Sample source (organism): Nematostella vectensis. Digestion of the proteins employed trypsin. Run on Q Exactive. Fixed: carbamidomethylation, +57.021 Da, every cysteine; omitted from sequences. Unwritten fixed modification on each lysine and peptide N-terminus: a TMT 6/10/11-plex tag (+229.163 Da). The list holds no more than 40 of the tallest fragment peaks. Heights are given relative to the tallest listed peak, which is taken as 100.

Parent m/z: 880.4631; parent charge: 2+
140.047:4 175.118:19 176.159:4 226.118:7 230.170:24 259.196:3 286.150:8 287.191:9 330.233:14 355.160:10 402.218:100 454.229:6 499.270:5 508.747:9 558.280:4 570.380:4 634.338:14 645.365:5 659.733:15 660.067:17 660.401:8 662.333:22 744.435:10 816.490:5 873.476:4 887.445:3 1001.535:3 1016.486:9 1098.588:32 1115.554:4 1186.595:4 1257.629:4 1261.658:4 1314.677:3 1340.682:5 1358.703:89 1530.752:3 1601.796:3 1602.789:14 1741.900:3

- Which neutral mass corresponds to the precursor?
  (m/z − 1.00728) × 2 = 1758.912 Da.

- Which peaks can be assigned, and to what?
  y1 = 175.12, internal-PQ = 226.12, whole tag = 230.17, a1 = 259.20, y2-NH3 = 286.15, b1 = 287.19, internal-PQE = 355.16, b2 = 402.22, internal-PQEV = 454.23, b3 = 499.27, a4 = 634.34, y6 = 645.37, b4 = 662.33, y7 = 744.44, y8 = 873.48, b6 = 887.45, y9 = 1001.54, b7 = 1016.49, y10 = 1098.59, b8 = 1115.55, b9 = 1186.60, b10 = 1257.63, y11 = 1261.66

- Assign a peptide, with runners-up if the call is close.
  #1 GDPYPQEVAATVQR, probability 99%

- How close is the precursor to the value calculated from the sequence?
  A theoretical m/z of 880.4625 puts the error at +0.7 ppm.